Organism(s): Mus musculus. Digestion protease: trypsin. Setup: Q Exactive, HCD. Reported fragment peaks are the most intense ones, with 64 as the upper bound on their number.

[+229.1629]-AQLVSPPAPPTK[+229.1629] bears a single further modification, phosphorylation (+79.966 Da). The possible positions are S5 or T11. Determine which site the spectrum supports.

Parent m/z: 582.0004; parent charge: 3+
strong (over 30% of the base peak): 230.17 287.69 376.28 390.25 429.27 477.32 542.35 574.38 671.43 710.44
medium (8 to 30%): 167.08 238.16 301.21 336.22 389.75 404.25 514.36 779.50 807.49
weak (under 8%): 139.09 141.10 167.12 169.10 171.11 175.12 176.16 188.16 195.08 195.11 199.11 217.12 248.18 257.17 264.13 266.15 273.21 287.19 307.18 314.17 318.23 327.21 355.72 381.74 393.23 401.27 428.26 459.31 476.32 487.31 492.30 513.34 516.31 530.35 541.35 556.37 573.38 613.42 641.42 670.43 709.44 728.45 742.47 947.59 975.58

Site = S5; peptide = [+229.1629]-AQLVS[+79.9663]PPAPPTK[+229.1629]. The fragment evidence, y2 at 477.32, y3 at 574.38 and y4 at 671.43, agrees with S5 but not with T11.

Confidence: 0.99
Peak assignments: 376.28 y1; 477.32 y2; 574.38 y3; 287.69 y3++; 671.43 y4; 336.22 y4++; 742.47 y5; 301.21 b1; 429.27 b2; 542.35 b3; 641.42 b4; 459.31 y2-H2O; 556.37 y3-H2O; 327.21 y4-H2O++; 710.44 b5-H3PO4; 807.49 b6-H3PO4; 975.58 b8-H3PO4; 273.21 a1; 401.27 a2; 514.36 a3; 613.42 a4; 141.10 internal-PA-CO; 167.12 internal-PP-CO; 169.10 internal-PA; 171.11 internal-PT-CO; 195.11 internal-PP; 199.11 internal-PT; 266.15 internal-PPA; 230.17 intact tag